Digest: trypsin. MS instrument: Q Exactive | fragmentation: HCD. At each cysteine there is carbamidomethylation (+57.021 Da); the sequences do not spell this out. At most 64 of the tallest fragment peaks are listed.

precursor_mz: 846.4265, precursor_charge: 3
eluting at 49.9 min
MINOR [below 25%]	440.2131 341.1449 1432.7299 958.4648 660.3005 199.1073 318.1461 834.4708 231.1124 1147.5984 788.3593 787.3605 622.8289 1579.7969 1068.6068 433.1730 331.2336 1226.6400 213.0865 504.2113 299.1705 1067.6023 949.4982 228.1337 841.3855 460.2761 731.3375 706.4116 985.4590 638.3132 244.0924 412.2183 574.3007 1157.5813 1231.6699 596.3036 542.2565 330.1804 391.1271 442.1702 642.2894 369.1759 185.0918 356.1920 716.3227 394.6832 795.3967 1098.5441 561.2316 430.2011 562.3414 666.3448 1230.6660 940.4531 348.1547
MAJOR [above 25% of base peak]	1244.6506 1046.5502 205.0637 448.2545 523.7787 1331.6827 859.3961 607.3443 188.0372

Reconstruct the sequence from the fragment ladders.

Precursor m/z = 846.4265, charge = 3+, neutral mass = 2536.258 Da.

From the C-terminus, the y series, with water plus one proton (19.018) as its origin:
y 331.2336: +312.2158 = possibly R + R
y 460.2761: +129.0425 = E
y 607.3443: +147.0682 = F
y 706.4116: +99.0673 = V
y 834.4708: +128.0592 = Q
y 949.4982: +115.0274 = D
y 1046.5502: +97.0520 = P
y 1147.5984: +101.0482 = T
y 1244.6506: +97.0522 = P
y 1331.6827: +87.0321 = S
y 1432.7299: +101.0472 = T
y 1579.7969: +147.0670 = F
Intact peptide (MH+) less the final y ion: 957.47 = a gap, not read here

The b ions, taken from the N-terminus, build up from a proton (1.007):
b2 205.0637: +204.0564 = possibly G + M(+15.99)
b3 318.1461: +113.0824 = L/I
b4 433.1730: +115.0269 = D
b5 504.2113: +71.0383 = A
b6 561.2316: +57.0203 = G
b7 660.3005: +99.0689 = V
b8 731.3375: +71.0370 = A
b9 788.3593: +57.0218 = G
b10 859.3961: +71.0368 = A
b11 958.4648: +99.0687 = V

The steps fix <204.0564>LDAGVAGAVFTSPTPDQVFE<312.2158>, where a mass stands for residues that they leave open. Read L as L or I.

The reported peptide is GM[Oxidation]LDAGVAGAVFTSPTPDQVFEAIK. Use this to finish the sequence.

- GM[Oxidation]: calculated 204.057, observed 204.0564
- AIK: calculated 312.216, observed 312.2158
The whole peptide comes to 2536.252 Da, against 2536.258 measured.

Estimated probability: 99%
What each peak is: y3 331.2336 | y4 460.2761 | y5 607.3443 | y6 706.4116 | y7 834.4708 | y8 949.4982 | y9 1046.5502 | y9^2+ 523.7787 | y10 1147.5984 | y10^2+ 574.3007 | y11 1244.6506 | y11^2+ 622.8289 | y12 1331.6827 | y12^2+ 666.3448 | y13 1432.7299 | y14 1579.7969 | b2 205.0637 | b3 318.1461 | b4 433.1730 | b5 504.2113 | b6 561.2316 | b7 660.3005 | b8 731.3375 | b9 788.3593 | b10 859.3961 | b11 958.4648 | y11-H2O 1226.6400 | b4-CH4SO 369.1759 | b5-CH4SO 440.2131 | b7-CH4SO 596.3036 | b7-H2O 642.2894 | b10-CH4SO 795.3967 | b10-H2O 841.3855 | b11-H2O 940.4531 | internal SP 185.0918 | internal PT 199.1073 | internal PD 213.0865 | internal QV 228.1337 | internal DQ 244.0924 | internal AGVA 299.1705 | internal PDQ 341.1449 | internal FEA 348.1547 | internal PTPDQV 638.3132 | internal PDQVFE 716.3227